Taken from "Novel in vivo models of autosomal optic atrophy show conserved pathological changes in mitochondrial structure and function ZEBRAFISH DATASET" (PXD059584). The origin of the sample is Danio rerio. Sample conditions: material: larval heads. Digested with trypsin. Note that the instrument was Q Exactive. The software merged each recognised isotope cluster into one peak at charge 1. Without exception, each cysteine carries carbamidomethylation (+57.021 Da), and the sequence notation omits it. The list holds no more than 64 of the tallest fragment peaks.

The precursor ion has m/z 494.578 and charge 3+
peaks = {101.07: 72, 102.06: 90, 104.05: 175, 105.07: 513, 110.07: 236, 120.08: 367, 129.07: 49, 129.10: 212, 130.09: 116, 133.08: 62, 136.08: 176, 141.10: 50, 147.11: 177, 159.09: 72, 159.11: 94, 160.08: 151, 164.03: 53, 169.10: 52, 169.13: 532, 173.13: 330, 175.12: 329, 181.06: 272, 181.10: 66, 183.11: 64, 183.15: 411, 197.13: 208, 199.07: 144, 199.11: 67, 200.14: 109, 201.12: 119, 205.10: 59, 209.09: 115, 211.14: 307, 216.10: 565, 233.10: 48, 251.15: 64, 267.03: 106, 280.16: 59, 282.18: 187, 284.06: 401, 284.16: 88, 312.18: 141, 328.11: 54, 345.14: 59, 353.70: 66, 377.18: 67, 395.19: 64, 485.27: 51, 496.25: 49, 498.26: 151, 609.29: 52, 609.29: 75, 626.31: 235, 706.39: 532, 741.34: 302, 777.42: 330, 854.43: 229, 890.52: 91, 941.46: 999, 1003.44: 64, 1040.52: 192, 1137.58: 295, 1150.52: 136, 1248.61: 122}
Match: SQEPVSLDQWHR
Conf.: very high, 99%
Could also be: -
Modified residues: none
Matched intensity: 38%
Protein's organism: Danio rerio
Observed mass: 1480.712 Da
Explained peaks: 101.07 -> imm Q; 102.06 -> imm E; 110.07 -> imm H; 159.09 -> imm W; 175.12 -> y1+; 199.07 -> b2-NH3+; 216.10 -> b2+; 284.16 -> int(PVS); 312.18 -> y2+; 328.11 -> b3-NH3+; 345.14 -> b3+; 498.26 -> y3+; 609.29 -> y4-NH3+; 626.31 -> y4+; 741.34 -> y5+; 854.43 -> y6+; 941.46 -> y7+; 1040.52 -> y8+; 1137.58 -> y9+; 1248.61 -> y10-H2O+